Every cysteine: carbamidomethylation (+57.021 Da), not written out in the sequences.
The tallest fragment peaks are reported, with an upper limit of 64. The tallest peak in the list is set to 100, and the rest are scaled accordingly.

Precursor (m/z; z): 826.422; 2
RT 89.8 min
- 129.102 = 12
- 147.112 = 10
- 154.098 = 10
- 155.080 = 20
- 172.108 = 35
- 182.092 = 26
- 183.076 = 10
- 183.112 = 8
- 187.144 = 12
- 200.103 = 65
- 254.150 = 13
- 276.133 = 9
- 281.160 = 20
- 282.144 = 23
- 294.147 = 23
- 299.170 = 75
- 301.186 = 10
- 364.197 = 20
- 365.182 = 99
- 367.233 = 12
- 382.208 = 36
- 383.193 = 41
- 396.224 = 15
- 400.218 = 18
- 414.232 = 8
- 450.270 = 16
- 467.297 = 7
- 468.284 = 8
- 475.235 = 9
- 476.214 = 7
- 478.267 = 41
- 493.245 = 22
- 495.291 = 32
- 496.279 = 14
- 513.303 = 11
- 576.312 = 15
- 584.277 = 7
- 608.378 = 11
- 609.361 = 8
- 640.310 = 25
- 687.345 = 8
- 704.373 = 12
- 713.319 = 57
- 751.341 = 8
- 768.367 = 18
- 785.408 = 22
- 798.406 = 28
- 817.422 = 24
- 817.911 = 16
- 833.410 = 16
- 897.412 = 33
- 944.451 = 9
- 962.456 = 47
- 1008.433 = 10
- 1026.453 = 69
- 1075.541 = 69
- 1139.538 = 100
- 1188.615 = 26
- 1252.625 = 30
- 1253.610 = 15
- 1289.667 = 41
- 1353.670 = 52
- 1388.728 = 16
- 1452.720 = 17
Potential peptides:
#1 QAVTIIEEQFQAM[Oxidation]K [high]
Calculated monoisotopic mass: 1650.8287 Da
Cleavages seen: 12 of 13
Taxon: Bacillus atrophaeus
Neutral mass: 1650.829 Da
Residues the ladder does not order: Q1-A2
Peak labels:
y1 147.112
y2 294.147
y3 365.182
y4 493.245
y5 640.310
y6 768.367
y7 897.412
y8 1026.453
y9 1139.538
y10 1252.625
y11 1353.670
b2 200.103
b3 299.170
b4 400.218
b5 513.303
y1-H2O 129.102
y3-CH4SO 301.186
y4-H2O 475.235
y4-NH3 476.214
y5-CH4SO 576.312
y6-CH4SO 704.373
y6-NH3 751.341
y7-CH4SO 833.410
y8-CH4SO 962.456
y9-CH4SO 1075.541
y11-CH4SO 1289.667
b2-H2O 182.092
b2-NH3 183.076
b3-H2O 281.160
b3-NH3 282.144
b4-H2O 382.208
b4-NH3 383.193
b5-H2O 495.291
b5-NH3 496.279
b6-H2O 608.378
b6-NH3 609.361
a2 172.108
prec-H2O++ 817.422
prec-NH3++ 817.911
int QF 276.133

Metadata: The biological source of the sample is Bacillus atrophaeus ATCC 9372. Recorded for this sample: strain: ATCC 9372; material: spores; extract: SDS-PAGE single band, trypsin digest. Proteins were cut into peptides with trypsin. The peptides were measured on Q Exactive HF.